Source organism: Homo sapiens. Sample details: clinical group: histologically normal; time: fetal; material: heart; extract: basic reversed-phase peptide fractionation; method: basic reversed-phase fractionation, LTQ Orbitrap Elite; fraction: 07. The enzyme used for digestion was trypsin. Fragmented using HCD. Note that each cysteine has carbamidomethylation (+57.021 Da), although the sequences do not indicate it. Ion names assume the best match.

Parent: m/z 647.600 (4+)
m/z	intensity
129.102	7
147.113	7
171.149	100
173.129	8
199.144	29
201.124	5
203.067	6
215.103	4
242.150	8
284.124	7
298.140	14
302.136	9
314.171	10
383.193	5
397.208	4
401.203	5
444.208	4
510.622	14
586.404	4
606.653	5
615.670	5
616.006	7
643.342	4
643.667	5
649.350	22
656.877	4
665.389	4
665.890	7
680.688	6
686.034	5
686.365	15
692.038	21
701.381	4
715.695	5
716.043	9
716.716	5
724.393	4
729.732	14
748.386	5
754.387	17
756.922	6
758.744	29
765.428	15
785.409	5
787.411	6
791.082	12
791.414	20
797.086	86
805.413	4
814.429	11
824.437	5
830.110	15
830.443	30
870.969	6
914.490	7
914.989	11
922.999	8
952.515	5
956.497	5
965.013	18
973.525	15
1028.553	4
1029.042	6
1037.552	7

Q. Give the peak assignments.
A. 147.11 y1 +K; 586.40 y5; 665.39 y11++; 765.43 y13++ +AE; 510.62 y13+++; 923.00 y16++ +SLD; 615.67 y16+++; 973.53 y17++ +T; 649.35 y17+++; 1037.55 y18++ +Q; 692.04 y18+++; 729.73 y19+++ +L; 758.74 y20+++ +S; 797.09 y21+++ +D; 830.11 y22+++ +V; 199.14 b2 +VV; 314.17 b3 +D; 401.20 b4 +S; 814.43 b22+++; 129.10 y1-H2O; 656.88 y11-NH3++; 756.92 y13-NH3++; 870.97 y15-NH3++; 914.49 y16-NH3++; 965.01 y17-NH3++; 1028.55 y18-H2O++; 1029.04 y18-NH3++; 383.19 b4-H2O; 171.15 a2; 643.34 parent-NH3++++; 173.13 internal SL-CO; 201.12 internal SL; 203.07 internal DS; 215.10 internal VD; 242.15 internal LQ; 284.12 internal VDS-H2O; 302.14 internal VDS; 444.21 internal DSLQ; 616.01 y16+++ isotope; 665.89 y11++ isotope; 830.44 y22+++ isotope; 914.99 y16-NH3++ isotope

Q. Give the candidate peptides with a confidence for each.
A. VVDSLQTSLDAETRSRNEALRVK (0.99)

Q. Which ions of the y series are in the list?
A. y1, y5, y11, y13, y16, y17, y18, y19, y20, y21 and y22.